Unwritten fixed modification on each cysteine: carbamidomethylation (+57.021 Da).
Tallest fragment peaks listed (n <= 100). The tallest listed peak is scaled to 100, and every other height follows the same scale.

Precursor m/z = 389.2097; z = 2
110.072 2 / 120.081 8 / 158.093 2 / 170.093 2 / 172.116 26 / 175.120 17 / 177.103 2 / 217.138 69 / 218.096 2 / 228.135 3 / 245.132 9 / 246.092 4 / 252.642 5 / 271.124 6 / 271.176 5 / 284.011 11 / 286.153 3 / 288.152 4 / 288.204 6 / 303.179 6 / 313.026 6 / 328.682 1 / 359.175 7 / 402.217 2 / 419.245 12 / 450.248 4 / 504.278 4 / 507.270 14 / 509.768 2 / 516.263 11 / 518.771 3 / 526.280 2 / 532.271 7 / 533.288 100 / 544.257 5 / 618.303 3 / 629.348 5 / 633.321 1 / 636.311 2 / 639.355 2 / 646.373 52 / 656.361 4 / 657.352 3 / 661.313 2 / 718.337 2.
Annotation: 175.120 -> y1 +R | 288.204 -> y2 +I | 419.245 -> y3 +M | 533.288 -> y4 +N | 646.373 -> y5 +L | 245.132 -> b2 +ML | 359.175 -> b3 +N | 158.093 -> y1-17 | 271.176 -> y2-17 | 402.217 -> y3-17 | 516.263 -> y4-17 | 629.348 -> y5-17 | 217.138 -> a2 | 218.096 -> internal-NM-28 | 228.135 -> internal-LN | 246.092 -> internal-NM
Interpretation: MLNMIR
How sure: very high
Not ruled out: n/a
Modified residues: none | Elemental formula: C32H60N10O8S2 | Calculated mass: 776.4037 Da | Error: +1.5 ppm | Explained intensity: 68% | Bonds covered: 5 of 5 | Organism: Homo sapiens | Observed mass: 776.405 Da

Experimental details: The sample derives from Homo sapiens. The digestion used trypsin. The fragmentation method was HCD.